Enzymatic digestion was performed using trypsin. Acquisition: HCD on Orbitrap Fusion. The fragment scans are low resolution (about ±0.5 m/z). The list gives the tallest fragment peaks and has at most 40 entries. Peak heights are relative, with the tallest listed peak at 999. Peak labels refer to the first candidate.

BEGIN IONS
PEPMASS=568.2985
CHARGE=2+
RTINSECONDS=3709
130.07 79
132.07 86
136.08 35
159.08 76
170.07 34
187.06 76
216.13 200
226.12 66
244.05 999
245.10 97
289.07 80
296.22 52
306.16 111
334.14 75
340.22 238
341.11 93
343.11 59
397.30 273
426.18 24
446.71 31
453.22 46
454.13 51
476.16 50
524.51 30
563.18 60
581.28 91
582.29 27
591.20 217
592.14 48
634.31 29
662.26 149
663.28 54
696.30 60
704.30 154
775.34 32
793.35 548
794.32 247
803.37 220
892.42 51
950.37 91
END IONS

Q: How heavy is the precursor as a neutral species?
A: (m/z − 1.00728) × 2 = 1134.582 Da.

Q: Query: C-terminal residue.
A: L/I = leucine or isoleucine.

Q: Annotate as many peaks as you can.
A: {"y1 +I": 132.07, "y3 +HA": 340.22, "y4 +I": 453.22, "y6 +GA": 581.28, "y7 +D": 696.30, "y8 +P": 793.35, "y8^2+": 397.30, "y9 +V": 892.42, "y9^2+": 446.71, "b2 +GW": 244.05, "b3 +V": 343.11, "y6-H2O": 563.18, "y8-H2O": 775.34, "b2-H2O": 226.12, "a2": 216.13, "immonium W": 159.08, "y6 13C": 582.29, "y8 13C": 794.32}

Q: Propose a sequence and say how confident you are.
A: GWVPDGAIHAI
Chance of being right: 0.99
Close rivals: none in contention

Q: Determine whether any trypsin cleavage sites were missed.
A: Zero.

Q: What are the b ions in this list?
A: b2 and b3.

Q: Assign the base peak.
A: m/z 244.05 represents b2, namely the first 2 residues (GW), charge 1+.